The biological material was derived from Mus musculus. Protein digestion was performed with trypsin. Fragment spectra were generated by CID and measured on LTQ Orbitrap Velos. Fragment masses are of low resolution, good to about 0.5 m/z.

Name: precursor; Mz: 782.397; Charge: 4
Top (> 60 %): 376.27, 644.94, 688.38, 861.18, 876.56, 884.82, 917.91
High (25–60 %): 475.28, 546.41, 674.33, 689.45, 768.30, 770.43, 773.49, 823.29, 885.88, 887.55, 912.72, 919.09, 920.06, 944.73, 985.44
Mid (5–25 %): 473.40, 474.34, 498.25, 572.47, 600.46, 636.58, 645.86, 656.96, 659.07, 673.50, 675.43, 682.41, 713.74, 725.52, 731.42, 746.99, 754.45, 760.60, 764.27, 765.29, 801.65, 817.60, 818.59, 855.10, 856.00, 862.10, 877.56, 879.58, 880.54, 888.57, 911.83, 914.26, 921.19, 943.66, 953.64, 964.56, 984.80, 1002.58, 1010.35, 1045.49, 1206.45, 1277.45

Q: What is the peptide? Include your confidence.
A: (tmt)-NLMNVLMNESPDPEPDC(nem)DVLAVK(tmt)
Conf.: 0.99

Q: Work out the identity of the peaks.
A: y1 376.27; y2 475.28; y3 546.41; y11 2+ 770.43; a5 773.49; y13 2+ 876.56; y15 2+ 984.80; b7 1045.49